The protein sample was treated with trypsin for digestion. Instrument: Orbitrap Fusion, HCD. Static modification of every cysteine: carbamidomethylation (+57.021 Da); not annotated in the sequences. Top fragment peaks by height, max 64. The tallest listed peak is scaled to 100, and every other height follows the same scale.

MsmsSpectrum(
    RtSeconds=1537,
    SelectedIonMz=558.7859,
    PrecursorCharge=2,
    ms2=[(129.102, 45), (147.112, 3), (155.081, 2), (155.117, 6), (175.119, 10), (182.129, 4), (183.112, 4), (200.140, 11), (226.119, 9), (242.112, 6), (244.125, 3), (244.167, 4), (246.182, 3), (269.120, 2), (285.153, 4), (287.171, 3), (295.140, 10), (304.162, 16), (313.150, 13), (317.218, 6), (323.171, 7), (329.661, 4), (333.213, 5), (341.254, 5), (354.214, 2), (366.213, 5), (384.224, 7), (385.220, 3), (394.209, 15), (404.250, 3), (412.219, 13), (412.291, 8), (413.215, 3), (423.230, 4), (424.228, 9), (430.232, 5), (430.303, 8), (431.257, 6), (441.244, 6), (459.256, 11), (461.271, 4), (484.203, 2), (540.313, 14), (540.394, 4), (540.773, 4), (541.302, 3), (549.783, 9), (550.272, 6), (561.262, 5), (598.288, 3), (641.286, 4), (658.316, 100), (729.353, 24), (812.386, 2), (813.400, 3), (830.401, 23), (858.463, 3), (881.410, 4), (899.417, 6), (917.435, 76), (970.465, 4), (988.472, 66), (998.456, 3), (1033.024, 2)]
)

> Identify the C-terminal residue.
Arginine, R.

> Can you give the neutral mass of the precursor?
Neutral mass = 2 × (m/z − 1.00728) = 1115.557 Da.

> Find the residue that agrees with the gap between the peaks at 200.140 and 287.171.
The step is 87.031; serine (S) has residue mass 87.032 and matches it.

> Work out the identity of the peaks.
y1 175.119, y2 304.162, y5 561.262, y6 658.316, y6^2 329.661, y7 729.353, y8 830.401, y9 917.435, y10 988.472, b2 200.140, b3 287.171, b5 459.256, y6-NH3 641.286, y8-H2O 812.386, y9-H2O 899.417, y10-H2O 970.465, b2-H2O 182.129, b2-NH3 183.112, b5-H2O 441.244, precursor-H2O^2 549.783, precursor-NH3^2 550.272, PG internal 155.081, APG internal 226.119, PGAEE internal 484.203

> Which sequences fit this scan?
{"KASTAPGAEER": 0.99}

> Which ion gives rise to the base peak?
The peak at m/z 658.316 is assigned to y6, which represents the last 6 residues (PGAEER), charge 1+.

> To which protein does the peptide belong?
Isoform 2 of ADP-ribosylation factor-like protein 6-interacting protein 4 (ARL6IP4, Q66PJ3-2), residues 229 to 239; it is shared, with other genes numbering 1.

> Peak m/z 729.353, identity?
Ion y7 is the peak at m/z 729.353: the last 7 residues (APGAEER), charge 1+.